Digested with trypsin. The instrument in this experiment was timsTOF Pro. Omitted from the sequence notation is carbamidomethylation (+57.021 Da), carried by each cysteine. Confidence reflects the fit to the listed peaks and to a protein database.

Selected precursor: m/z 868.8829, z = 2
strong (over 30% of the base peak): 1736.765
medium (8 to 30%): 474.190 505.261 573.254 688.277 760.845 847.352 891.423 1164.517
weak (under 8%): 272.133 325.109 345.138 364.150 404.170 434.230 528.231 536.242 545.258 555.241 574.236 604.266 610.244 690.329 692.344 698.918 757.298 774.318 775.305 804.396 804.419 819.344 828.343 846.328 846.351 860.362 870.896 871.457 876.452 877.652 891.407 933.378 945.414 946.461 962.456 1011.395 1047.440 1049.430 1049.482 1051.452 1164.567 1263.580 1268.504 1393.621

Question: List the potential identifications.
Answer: SEQEVN(deam)SASNANAGTEK
Probability: 0.99

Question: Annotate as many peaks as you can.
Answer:
m/z 1736.765: p
m/z 573.254: b5
m/z 474.190: b4
m/z 1164.517: y12
m/z 688.277: b6
m/z 891.423: y9
m/z 760.845: y15(2+)
m/z 505.261: y5
m/z 1049.482: y11
m/z 962.456: y10
m/z 545.258: a5
m/z 574.236: y12-17(2+)
m/z 555.241: b5-18
m/z 933.378: b9
m/z 775.305: b7
m/z 860.362: p-17(2+)
m/z 434.230: y4
m/z 945.414: y10-17
m/z 1263.580: y13
m/z 757.298: b7-18
m/z 690.329: y7
m/z 1047.440: b10
m/z 846.351: b8
m/z 804.396: y8
m/z 828.343: b8-18
m/z 345.138: b3

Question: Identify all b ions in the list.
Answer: b3, b4, b5, b6, b7, b8, b9 and b10.

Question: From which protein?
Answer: Peptidase M1 membrane alanine aminopeptidase domain-containing protein (SAMN05444388_104142, A0A1M5MDU4), residues 298 to 314.

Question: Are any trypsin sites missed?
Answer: None were missed.

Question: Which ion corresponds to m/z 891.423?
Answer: The peak at m/z 891.423 belongs to y9, i.e. the last 9 residues (SNANAGTEK), charge 1+.